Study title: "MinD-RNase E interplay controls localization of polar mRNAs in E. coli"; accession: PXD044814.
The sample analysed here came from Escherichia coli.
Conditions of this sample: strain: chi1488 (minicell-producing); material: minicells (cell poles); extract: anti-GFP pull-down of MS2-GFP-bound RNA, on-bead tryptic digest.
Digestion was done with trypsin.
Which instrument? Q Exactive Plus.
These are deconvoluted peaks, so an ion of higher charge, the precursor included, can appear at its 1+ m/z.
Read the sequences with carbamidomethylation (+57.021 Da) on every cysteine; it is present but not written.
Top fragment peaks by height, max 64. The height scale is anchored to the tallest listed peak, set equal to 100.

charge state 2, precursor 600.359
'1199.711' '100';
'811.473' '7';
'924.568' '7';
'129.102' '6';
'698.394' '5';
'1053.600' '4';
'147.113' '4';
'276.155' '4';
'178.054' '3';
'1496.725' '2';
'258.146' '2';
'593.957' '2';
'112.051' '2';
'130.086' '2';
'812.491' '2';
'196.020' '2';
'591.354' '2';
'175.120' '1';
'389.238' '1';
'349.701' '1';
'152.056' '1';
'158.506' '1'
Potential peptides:
1) RGVANTVLIEK, probability 0.90
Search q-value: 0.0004; Observed mass: 1198.703 Da
Interpreted peaks: y1-H2O = 129.102 | y1-NH3 = 130.086 | y1 = 147.113 | y2-H2O = 258.146 | y2 = 276.155 | b7++ = 349.701 | y3 = 389.238 | parent-H2O++ = 591.354 | b7 = 698.394 | b8 = 811.473 | b9 = 924.568 | b10 = 1053.600 | parent = 1199.711